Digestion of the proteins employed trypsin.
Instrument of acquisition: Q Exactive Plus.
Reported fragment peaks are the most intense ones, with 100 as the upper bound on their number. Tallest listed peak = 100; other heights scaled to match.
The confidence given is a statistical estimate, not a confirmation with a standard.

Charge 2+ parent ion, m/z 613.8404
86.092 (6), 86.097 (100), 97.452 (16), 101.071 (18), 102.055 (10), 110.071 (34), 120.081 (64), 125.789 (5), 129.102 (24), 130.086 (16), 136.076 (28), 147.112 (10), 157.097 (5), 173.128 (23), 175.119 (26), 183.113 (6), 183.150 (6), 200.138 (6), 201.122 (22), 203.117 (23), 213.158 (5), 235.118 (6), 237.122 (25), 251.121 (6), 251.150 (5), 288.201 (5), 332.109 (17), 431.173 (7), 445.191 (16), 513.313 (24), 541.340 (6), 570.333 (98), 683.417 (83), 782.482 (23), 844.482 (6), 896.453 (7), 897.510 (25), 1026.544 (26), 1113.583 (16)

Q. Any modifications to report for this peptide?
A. No modification to report.

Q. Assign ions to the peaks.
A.
175.119 y1
513.313 y4
570.333 y5
683.417 y6
782.482 y7
897.510 y8
1026.544 y9
1113.583 y10
201.122 b2
445.191 b4
183.113 b2-H2O
173.128 a2
213.158 int VL
332.109 int SED
431.173 int SEDV
86.097 immonium L/I
101.071 immonium Q
102.055 immonium E

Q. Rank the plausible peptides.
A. LSEDVLGPLQR
Confidence: 0.99

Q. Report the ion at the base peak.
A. The signal at m/z 86.097 is annotated immonium L/I: the immonium ion of leucine or isoleucine.

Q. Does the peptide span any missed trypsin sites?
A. No, none.